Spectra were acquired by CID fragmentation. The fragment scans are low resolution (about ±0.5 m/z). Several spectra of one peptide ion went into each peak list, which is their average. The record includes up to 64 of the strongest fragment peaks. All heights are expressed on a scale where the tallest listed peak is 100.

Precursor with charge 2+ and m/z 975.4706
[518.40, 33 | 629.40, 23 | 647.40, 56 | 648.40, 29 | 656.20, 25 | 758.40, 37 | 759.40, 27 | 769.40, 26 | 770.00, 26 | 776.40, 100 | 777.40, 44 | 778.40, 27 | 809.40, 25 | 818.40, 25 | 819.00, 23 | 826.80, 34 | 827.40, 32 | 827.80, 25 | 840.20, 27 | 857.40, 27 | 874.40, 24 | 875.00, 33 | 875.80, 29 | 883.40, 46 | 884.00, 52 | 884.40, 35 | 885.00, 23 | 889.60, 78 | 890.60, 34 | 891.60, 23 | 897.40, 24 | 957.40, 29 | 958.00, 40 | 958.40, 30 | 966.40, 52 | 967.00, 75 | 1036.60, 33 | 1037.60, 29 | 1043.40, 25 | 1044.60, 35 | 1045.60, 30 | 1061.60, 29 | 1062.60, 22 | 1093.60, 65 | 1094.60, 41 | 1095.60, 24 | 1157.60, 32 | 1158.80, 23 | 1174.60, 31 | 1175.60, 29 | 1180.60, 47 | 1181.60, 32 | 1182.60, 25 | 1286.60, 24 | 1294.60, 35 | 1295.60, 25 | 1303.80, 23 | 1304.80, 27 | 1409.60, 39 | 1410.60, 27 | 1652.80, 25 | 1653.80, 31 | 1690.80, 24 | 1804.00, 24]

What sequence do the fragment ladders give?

With m/z 975.4706 and charge 2+, the precursor has a neutral mass of 1948.927 Da.

y ladder (C-terminus first), start = water + proton (19.018):
y? 518.40: +499.38 = a gap, left open
y? 647.40: +129.00 = E
y? 776.40: +129.00 = E
y? 889.60: +113.20 = L/I
y? 1036.60: +147.00 = F
y? 1093.60: +57.00 = G
y? 1180.60: +87.00 = S
y? 1294.60: +114.00 = N
y? 1409.60: +115.00 = D
y? 1652.80: +243.20 = a gap that may be D + K/Q, or E + N, or G + W, or R + S (this step gives no order)
The last y ion falls 297.13 short of MH+, which corresponds to a gap, left open

The b-ion series, read from the N-terminus, with a start of 1.007 (one proton):
b? 857.40: +856.39 = a gap, left open
b? 1061.60: +204.20 = a gap that may be C + T, or F + G, or G + M(+15.99) (this step gives no order)
b? 1174.60: +113.00 = L/I
b? 1303.80: +129.20 = E
b? 1690.80: +387.00 = a gap, left open
b? 1804.00: +113.20 = L/I
From the last b ion to the whole peptide (MH+, less water): 127.92 = K/Q

b 1690.80 plus y 518.40 differs from the neutral mass plus two protons by 258.26 = a mass that would fit E + E

What the steps support is <297.13><243.20>DNSGFLEE<258.26>L(K/Q); they leave the rest open. I and L are not distinguished.

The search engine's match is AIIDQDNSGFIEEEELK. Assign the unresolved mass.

- AII: calculated 297.205, observed 297.13
- DQ: calculated 243.086, observed 243.20
- EE: calculated 258.085, observed 258.26
Peptide mass: 1948.927 Da (calculated).

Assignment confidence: very strong
Peak labels: 776.40 y6; 889.60 y7; 1093.60 y9; 647.40 y5; 966.40 precursor-H2O++; 1180.60 y10; 883.40 y15++; 777.40 y6 isotope; 1094.60 y9 isotope; 1409.60 y12; 1294.60 y11; 890.60 y7 isotope; 826.80 y14++; 518.40 y4; 1036.60 y8; 1157.60 b11-NH3; 1181.60 y10 isotope; 1174.60 b11; 1653.80 y14 isotope; 648.40 y5 isotope; 1061.60 b10; 1175.60 b11 isotope; 1410.60 y12 isotope; 857.40 b8; 769.40 y13++; 1652.80 y14; 1295.60 y11 isotope; 1690.80 b15; 1286.60 b12-NH3; 897.40 b9-NH3; 1804.00 b16; 1303.80 b12; 629.40 y5-H2O; 1062.60 b10 isotope